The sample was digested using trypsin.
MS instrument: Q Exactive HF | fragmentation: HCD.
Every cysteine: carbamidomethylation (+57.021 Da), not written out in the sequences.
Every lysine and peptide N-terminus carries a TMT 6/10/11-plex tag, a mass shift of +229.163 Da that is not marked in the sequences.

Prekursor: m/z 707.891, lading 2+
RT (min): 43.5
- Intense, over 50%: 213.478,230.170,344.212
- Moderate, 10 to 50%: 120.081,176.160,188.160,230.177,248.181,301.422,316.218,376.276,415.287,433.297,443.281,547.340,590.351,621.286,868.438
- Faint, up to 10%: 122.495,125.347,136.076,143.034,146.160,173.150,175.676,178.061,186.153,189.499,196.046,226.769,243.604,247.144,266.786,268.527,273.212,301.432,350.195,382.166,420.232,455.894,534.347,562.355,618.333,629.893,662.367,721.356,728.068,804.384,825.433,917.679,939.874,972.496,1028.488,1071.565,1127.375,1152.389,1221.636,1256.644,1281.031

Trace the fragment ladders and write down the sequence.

The precursor at m/z 707.891 with charge 2+ has a neutral mass of 1413.767 Da.

Starting from water plus a proton (19.018), the y series reads from the C-terminus:
y1 376.276: +357.258 = K(+229.16)
y2 433.297: +57.021 = G
y3 547.340: +114.043 = N
y4 662.367: +115.027 = D
y5 825.433: +163.066 = Y
y6 972.496: +147.063 = F
y7 1071.565: +99.069 = V
From the last y ion to the intact peptide (MH+): 343.21 = N with the terminal +229.16

For the b series, read from the N-terminus and start from a proton (1.007):
b1 344.212: +343.205 = N with the terminal +229.16
b2 443.281: +99.069 = V
b3 590.351: +147.070 = F
b5 868.438: +278.087 = a mass that would fit D + Y, or M + M(+15.99)
MH+ minus water minus the last b ion: 528.33 = an open gap

It matches NVFYDNGK, which is 1413.766 Da by calculation.

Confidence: 0.99
Fragment annotation: 120.081 (Imm-F), 136.076 (Imm-Y), 230.170 (whole tag), 316.218 (a1+), 344.212 (b1+), 376.276 (y1+), 415.287 (a2+), 433.297 (y2+), 443.281 (b2+), 547.340 (y3+), 562.355 (a3+), 590.351 (b3+), 662.367 (y4+), 825.433 (y5+), 868.438 (b5+), 972.496 (y6+), 1071.565 (y7+)